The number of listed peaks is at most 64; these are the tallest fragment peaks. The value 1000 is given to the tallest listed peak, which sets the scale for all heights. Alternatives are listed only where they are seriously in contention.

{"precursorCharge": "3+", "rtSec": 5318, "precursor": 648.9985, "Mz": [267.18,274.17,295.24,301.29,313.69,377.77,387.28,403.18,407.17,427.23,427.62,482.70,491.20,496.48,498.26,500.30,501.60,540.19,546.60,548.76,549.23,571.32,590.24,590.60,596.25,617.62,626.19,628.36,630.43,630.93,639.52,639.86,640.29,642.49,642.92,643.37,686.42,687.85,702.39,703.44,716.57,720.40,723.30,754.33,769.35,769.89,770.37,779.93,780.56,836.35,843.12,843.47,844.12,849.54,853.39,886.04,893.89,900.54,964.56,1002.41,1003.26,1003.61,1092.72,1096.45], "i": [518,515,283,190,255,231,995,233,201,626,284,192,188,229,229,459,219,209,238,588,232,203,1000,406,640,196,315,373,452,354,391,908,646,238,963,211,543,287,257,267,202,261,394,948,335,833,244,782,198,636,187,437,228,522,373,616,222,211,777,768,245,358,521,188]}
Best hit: HAAFAQQVQDYDALIVR (99%)
Mods: none
Elemental formula: C87H133N25O26
Theoretical neutral mass: 1943.9854 Da
Error: -6.0 ppm
Intensity explained: 44%
Bond coverage: 12 of 16
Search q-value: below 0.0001
Precursor neutral mass: 1943.974 Da
Identified fragments: 274.17 y2; 387.28 y3; 500.30 y4; 571.32 y5; 686.42 y6; 849.54 y7; 964.56 y8; 1092.72 y9; 596.25 y10^2; 498.26 b5; 313.69 b6^2; 754.33 b7; 377.77 b7^2; 853.39 b8; 427.62 b8^2; 491.20 b9^2; 1096.45 b10; 548.76 b10^2; 630.43 b11^2; 687.85 b12^2; 723.30 b13^2; 779.93 b14^2; 836.35 b15^2; 886.04 b16^2

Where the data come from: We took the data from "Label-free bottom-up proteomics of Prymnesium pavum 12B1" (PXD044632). The sample was sourced from Prymnesium parvum. Sample conditions: strain: 12B1; material: lyophilized cell pellet; extract: tryptic peptides (urea/SDS lysate). Enzyme: trypsin. Instrument: Orbitrap Fusion, CID. Fragment m/z values are accurate only to about 0.5.